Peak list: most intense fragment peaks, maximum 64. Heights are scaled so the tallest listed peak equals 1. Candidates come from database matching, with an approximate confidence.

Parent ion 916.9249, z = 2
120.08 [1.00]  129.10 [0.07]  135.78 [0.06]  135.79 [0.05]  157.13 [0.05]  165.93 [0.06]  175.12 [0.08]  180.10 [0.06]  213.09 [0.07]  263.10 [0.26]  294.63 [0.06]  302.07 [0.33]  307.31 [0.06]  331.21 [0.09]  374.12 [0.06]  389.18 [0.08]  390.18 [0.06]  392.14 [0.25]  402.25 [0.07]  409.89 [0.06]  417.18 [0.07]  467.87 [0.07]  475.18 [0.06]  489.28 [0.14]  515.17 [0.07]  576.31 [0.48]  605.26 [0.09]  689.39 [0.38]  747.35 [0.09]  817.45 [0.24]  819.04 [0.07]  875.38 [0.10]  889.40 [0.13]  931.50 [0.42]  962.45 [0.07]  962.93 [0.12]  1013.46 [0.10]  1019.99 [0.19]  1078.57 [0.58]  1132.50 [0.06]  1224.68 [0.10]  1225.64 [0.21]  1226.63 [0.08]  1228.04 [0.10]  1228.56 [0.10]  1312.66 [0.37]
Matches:
  FDEESFFNQLSSAGVR: 0.99
Mods: none | Molecular formula: C81H117N21O28 | Calculated mass: 1831.8377 Da | Intensity explained: 63% | Bonds covered: 13 of 15 | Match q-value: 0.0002 | Measured neutral mass: 1831.835 Da
What each peak is:
175.12: y1
331.21: y3
402.25: y4
489.28: y5
576.31: y6
689.39: y7
817.45: y8
931.50: y9
1078.57: y10
1225.64: y11
1312.66: y12
263.10: b2
392.14: b3
374.12: int DEE
120.08: immonium F

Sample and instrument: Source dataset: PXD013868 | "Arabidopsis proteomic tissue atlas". Organism of origin: Arabidopsis thaliana. Sample conditions: strain: Columbia-0; genotype: wild type. Enzyme used for proteolysis: trypsin. Fragmentation was carried out by HCD, with Q Exactive HF as the instrument.